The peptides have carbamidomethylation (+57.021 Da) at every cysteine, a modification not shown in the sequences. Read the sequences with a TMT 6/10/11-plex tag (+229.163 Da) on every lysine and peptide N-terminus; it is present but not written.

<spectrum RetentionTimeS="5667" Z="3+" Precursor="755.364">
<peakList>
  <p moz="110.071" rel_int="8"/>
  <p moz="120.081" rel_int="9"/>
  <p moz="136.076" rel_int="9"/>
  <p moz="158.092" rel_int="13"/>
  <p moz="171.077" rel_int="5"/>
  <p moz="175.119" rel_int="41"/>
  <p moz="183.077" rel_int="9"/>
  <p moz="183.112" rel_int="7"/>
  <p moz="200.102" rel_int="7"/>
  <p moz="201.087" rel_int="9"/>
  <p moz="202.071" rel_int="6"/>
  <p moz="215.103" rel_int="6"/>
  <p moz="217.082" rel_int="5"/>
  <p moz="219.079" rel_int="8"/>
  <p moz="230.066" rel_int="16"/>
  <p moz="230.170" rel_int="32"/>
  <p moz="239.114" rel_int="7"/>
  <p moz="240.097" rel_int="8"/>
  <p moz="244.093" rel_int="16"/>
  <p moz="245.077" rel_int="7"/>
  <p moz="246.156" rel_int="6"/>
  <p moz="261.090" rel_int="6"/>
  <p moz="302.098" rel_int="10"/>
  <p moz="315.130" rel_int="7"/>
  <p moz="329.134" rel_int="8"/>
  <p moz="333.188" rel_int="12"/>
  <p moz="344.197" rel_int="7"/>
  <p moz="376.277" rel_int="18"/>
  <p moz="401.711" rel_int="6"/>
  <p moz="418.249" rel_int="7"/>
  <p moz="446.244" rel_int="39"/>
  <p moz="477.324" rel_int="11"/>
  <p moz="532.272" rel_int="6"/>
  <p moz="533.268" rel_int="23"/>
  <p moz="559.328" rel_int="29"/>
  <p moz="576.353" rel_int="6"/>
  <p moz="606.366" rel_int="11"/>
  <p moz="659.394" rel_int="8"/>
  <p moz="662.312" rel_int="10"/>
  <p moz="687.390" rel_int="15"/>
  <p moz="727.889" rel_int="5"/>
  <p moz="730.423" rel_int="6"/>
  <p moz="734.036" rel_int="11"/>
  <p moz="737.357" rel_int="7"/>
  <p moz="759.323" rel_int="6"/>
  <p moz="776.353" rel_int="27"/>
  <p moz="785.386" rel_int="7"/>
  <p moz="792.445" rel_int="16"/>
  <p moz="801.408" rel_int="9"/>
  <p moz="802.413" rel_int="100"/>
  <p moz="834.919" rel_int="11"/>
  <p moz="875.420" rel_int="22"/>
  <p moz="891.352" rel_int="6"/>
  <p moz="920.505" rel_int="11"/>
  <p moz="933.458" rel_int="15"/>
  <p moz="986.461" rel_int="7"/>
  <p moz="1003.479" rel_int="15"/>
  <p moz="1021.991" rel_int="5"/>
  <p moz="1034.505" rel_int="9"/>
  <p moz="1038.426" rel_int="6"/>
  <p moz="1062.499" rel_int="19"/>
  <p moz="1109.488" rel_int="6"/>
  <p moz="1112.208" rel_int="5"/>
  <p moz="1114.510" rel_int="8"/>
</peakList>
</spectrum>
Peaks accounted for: 158.092 is y1-NH3 | 175.119 is y1 | 183.077 is internal EA-H2O | 200.102 is internal AQ | 201.087 is internal EA | 217.082 is internal ES | 230.170 is intact tag | 244.093 is internal QD | 246.156 is y2 | 261.090 is internal ME | 315.130 is internal NEA | 333.188 is y3 | 418.249 is a2 | 446.244 is b2 | 533.268 is y5 | 559.328 is b3 | 659.394 is a4 | 662.312 is y6 | 687.390 is b4 | 759.323 is y7-NH3 | 776.353 is y7 | 785.386 is b5-NH3 | 802.413 is b5 | 875.420 is y8 | 933.458 is b6 | 986.461 is y9-NH3 | 1003.479 is y9 | 1034.505 is a7 | 1062.499 is b7 | 1114.510 is y10-NH3
Possible sequences:
#1 SELQDMEAQQVNEAESAR [very strong, 99%]
Modified residues: only the fixed ones; Formula: C88[13C]4H151N26[15N]O37S; Intensity explained: 65%; Backbone bonds with an ion: 14 of 17; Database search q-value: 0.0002; Protein: Golgin subfamily A member 5 (GOLGA5, Q8TBA6); Organism: Homo sapiens; Precursor neutral mass: 2263.070 Da; Order not shown by the fragments: S1-E2, A8-Q9, A14-E15

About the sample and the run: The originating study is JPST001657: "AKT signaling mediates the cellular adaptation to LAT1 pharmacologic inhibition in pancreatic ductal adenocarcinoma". The sample originates from Homo sapiens. Conditions of this sample: strain: MIA PaCa-2; material: cells. The protease used was trypsin. The data come from Q Exactive.